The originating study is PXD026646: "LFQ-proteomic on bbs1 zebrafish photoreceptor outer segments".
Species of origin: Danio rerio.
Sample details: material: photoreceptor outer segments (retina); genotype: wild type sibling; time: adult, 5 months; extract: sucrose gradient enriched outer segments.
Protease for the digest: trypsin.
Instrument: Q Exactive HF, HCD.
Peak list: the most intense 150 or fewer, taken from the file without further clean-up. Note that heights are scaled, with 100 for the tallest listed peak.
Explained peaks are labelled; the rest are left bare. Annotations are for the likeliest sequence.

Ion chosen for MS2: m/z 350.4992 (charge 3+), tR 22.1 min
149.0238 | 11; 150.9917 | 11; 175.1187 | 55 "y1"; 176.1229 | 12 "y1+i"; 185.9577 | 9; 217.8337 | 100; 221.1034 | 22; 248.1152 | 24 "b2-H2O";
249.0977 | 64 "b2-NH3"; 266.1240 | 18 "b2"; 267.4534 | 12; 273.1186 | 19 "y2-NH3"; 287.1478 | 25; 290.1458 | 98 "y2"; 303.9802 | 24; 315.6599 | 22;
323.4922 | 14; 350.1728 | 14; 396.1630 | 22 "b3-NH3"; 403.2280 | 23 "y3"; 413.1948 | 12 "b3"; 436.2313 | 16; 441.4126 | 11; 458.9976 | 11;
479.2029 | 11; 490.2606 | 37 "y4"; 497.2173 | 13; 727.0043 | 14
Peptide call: QHFM(+15.99)SIDR (99%)
Modifications: oxidation on M4
Precursor error: -0.2 ppm
Cleavages seen: 6 of 7
Precursor neutral mass: 1048.476 Da